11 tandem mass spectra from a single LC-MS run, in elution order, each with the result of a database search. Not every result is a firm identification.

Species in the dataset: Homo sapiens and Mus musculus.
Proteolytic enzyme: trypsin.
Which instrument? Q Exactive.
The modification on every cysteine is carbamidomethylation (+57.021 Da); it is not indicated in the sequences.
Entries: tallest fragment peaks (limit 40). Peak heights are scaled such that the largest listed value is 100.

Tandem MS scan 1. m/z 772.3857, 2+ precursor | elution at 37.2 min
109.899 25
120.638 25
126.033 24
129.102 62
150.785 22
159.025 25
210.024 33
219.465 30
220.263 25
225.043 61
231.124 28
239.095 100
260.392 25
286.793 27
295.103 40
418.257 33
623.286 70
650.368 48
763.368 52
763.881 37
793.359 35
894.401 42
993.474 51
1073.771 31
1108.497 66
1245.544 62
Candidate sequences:
1. LGKHDVTCTVSGGGR, 90%
Labelled peaks: 623.286 = y12^2+; 1108.497 = y11; 1245.544 = y12; 763.368 = precursor-H2O^2+; 993.474 = y10; 650.368 = b6; 894.401 = y9; 763.881 = precursor-NH3^2+; 793.359 = y8; 418.257 = b4-H2O

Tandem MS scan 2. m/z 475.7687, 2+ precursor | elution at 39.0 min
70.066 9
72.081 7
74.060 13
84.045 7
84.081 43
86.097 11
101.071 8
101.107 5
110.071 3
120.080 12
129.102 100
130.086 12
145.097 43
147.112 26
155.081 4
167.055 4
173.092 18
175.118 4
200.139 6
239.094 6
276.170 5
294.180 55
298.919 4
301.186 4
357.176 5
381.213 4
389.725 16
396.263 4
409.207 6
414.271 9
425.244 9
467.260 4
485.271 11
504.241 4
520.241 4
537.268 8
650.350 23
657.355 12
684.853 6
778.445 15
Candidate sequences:
1. TAKLQDFK, 99%
Labelled peaks: 129.102 = y1-H2O; 294.180 = y2; 84.081 = imm(K-NH3); 145.097 = a2; 147.112 = y1; 650.350 = y5; 173.092 = b2; 389.725 = y6^2+; 778.445 = y6; 74.060 = a1; 130.086 = y1-NH3; 120.080 = imm(F); 657.355 = b6; 86.097 = imm(L/I); 485.271 = internal KLQD; 414.271 = b4; 425.244 = y7^2+; 537.268 = y4; 101.071 = imm(Q); 84.045 = imm(Q-NH3); 200.139 = internal AK; 409.207 = y3; 101.107 = imm(K); 276.170 = y2-H2O; 357.176 = internal LQD; 520.241 = y4-NH3; 155.081 = b2-H2O; 301.186 = b3; 381.213 = y6-NH3^2+; 504.241 = internal LQDF; 396.263 = b4-H2O

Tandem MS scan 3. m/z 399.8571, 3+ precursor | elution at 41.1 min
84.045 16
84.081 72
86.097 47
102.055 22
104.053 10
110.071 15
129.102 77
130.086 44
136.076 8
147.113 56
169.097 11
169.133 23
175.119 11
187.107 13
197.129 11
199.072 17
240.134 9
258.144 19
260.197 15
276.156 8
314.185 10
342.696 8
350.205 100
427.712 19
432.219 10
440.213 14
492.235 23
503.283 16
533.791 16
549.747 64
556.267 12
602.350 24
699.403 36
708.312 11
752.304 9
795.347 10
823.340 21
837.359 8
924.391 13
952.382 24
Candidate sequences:
1. VDEMRGYAEK, 99%
Labelled peaks: 129.102 = y1-H2O; 84.081 = imm(K-NH3); 549.747 = y9^2+; 147.113 = y1; 130.086 = y1-NH3; 492.235 = y8^2+; 102.055 = imm(E); 427.712 = y7^2+; 258.144 = y2-H2O; 84.045 = imm(E-H2O); 187.107 = a2; 104.053 = imm(M); 136.076 = imm(Y); 276.156 = y2

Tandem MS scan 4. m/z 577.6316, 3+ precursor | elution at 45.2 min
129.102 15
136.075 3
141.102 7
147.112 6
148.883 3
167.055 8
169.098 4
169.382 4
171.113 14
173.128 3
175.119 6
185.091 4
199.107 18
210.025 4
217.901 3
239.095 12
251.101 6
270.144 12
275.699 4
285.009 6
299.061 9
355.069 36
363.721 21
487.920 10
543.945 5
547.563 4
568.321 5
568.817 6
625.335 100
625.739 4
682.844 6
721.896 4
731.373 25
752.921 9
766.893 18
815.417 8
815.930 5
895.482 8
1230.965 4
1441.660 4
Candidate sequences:
1. TPAPDPGSPRTPPPTSR, 90%
Labelled peaks: 625.335 = y12^2+; 731.373 = y14^2+; 766.893 = y15^2+; 199.107 = b2; 171.113 = a2; 270.144 = b3; 487.920 = y14^3+; 815.417 = y16^2+; 141.102 = internal PA-CO; 682.844 = y13^2+; 175.119 = y1; 543.945 = y16^3+; 185.091 = internal SP; 169.098 = internal PA

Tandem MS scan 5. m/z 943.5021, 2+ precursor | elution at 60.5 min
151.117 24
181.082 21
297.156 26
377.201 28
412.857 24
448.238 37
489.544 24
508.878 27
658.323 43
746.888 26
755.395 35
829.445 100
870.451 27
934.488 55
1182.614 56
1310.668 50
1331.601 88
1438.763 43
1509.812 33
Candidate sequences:
1. IDQLNRELAEQKATEK, 90%
Labelled peaks: 829.445 = y14^2+; 1182.614 = b10; 934.488 = precursor-H2O^2+; 1310.668 = b11; 1438.763 = b12; 448.238 = y4; 755.395 = b13^2+; 1509.812 = b13; 377.201 = y3; 870.451 = b15^2+; 746.888 = b13-NH3^2+

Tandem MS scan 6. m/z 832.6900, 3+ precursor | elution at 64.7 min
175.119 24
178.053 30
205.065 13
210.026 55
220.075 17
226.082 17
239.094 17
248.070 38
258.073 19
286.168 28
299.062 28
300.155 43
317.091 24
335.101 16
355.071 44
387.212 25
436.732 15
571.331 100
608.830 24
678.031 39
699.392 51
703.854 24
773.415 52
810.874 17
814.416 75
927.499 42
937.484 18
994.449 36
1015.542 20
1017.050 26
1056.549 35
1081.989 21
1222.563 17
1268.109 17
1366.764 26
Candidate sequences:
1. CSSSSGGGSSGDEDGLELDGAPGGGKR, 90%
Labelled peaks: 571.331 = y6; 814.416 = y9; 699.392 = y8; 300.155 = internal GLE; 927.499 = y10; 248.070 = b2; 994.449 = y22^2+; 1056.549 = y11; 286.168 = y6^2+; 175.119 = y1; 317.091 = b3-H2O; 220.075 = a2; 335.101 = b3

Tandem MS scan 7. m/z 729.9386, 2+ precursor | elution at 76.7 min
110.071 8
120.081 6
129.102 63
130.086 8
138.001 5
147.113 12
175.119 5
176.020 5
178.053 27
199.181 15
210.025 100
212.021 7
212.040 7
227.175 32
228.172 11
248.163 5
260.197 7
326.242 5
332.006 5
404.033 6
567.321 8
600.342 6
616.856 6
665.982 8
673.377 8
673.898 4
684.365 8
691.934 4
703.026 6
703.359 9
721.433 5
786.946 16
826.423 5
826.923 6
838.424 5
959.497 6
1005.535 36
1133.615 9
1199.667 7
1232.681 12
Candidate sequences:
1. ILVKPDRTFEIK, 90%
Labelled peaks: 129.102 = y1-H2O; 1005.535 = y8; 227.175 = b2; 199.181 = a2; 1232.681 = y10; 147.113 = y1; 1133.615 = y9; 130.086 = y1-NH3; 567.321 = y9^2+; 260.197 = y2; 1199.667 = b10; 120.081 = imm(F); 616.856 = y10^2+; 600.342 = b10^2+; 326.242 = b3; 721.433 = precursor-NH3^2+

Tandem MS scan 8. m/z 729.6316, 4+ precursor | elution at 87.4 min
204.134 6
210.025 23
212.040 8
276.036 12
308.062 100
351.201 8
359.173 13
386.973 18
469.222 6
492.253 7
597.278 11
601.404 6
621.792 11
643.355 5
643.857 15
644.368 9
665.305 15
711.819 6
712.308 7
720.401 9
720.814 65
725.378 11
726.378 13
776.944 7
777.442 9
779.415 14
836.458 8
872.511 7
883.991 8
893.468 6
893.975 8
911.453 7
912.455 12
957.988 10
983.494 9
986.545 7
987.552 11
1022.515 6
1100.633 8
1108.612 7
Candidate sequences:
1. LKKDSTQAEEDLSEQEQNQLNVLKK, 60%
Labelled peaks: 779.415 = y13^2+; 725.378 = precursor-NH3^4+; 957.988 = y16^2+; 893.975 = y15^2+ M+1; 492.253 = b9-H2O^2+; 601.404 = y5; 893.468 = y15^2+; 1022.515 = y17^2+

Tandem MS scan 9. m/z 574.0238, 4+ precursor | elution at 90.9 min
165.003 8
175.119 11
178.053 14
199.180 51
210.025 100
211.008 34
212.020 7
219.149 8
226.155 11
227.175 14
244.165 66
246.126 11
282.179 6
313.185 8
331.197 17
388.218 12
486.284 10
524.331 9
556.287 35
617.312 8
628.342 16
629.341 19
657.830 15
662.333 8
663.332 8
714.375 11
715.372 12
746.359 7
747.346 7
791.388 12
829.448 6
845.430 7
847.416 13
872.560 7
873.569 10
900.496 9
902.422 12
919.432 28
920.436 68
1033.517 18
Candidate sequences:
1. SGDSEVYQLGDVSQKTTWHR, 60%
Labelled peaks: 657.830 = y11^2+; 175.119 = y1; 714.375 = y12^2+

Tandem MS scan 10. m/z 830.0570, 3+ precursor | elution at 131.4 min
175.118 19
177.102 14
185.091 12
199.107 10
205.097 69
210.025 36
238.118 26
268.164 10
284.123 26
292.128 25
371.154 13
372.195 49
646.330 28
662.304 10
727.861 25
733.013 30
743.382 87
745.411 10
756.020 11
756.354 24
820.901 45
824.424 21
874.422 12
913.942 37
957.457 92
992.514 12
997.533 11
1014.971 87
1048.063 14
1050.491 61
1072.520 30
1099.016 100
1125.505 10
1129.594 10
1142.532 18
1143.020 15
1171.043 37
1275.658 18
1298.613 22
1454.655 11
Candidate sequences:
1. FGSPADSWWRPEPTMPPTSWR, 99%
Labelled peaks: 1099.016 = y18^2+; 957.457 = y15^2+; 1014.971 = y16^2+; 743.382 = y6; 205.097 = b2; 1050.491 = y17^2+; 372.195 = y6^2+; 820.901 = y13^2+; 913.942 = y14^2+; 1171.043 = y20^2+; 1072.520 = y9; 733.013 = y18^3+; 646.330 = y5; 284.123 = internal PAD; 292.128 = b3; 727.861 = y12^2+; 1298.613 = y11; 175.118 = y1; 1142.532 = y19^2+; 177.102 = a2; 371.154 = internal SPAD; 185.091 = internal SP; 874.422 = y7; 199.107 = internal PT

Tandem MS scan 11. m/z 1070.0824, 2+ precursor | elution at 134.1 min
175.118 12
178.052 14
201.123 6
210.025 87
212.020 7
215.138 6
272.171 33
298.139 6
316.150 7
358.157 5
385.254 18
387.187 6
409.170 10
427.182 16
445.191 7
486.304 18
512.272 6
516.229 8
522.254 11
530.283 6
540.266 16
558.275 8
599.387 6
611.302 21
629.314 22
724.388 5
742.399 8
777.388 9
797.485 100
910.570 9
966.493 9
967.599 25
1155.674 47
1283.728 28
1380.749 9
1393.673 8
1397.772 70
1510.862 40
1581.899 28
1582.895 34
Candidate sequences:
1. ELDSLALNQSTGLPTLTLPR, 99%
Labelled peaks: 797.485 = y7; 1397.772 = y13; 1155.674 = y11; 1510.862 = y14; 1582.895 = y15 M+1; 272.171 = y2; 1581.899 = y15; 1283.728 = y12; 967.599 = y9; 629.314 = b6; 611.302 = b6-H2O; 385.254 = y3; 486.304 = y4; 427.182 = b4-H2O; 540.266 = b5-H2O; 175.118 = y1; 1380.749 = y13-NH3; 910.570 = y8; 966.493 = b9-H2O; 742.399 = b7; 558.275 = b5; 445.191 = b4; 316.150 = internal LDS; 298.139 = internal LDS-H2O; 215.138 = a2; 530.283 = a5; 201.123 = internal SL; 387.187 = internal DSLA; 599.387 = y5; 358.157 = b3; 724.388 = b7-H2O